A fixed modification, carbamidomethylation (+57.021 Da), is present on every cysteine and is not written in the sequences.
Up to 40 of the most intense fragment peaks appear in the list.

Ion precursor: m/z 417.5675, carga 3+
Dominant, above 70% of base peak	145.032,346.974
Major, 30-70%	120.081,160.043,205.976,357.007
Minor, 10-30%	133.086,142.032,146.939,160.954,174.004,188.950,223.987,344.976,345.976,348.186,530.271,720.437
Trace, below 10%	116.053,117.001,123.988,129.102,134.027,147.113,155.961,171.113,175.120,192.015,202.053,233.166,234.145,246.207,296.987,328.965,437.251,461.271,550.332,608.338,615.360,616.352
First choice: RPFEIFINSK
Assignment confidence: very strong, 99%
Calculated monoisotopic mass: 1249.6819 Da
Mass error: -1.0 ppm
Intensity explained: 17%
Measured neutral mass: 1249.681 Da
Assigned peaks: 120.08: immonium F, 129.10: y1-H2O, 147.11: y1, 234.15: y2, 348.19: y3, 461.27: y4, 530.27: b4, 608.34: y5

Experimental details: The digest was prepared with trypsin. The measurements were made on Orbitrap Fusion. Fragment m/z values are singly charged equivalents where a charge could be assigned, and as recorded otherwise.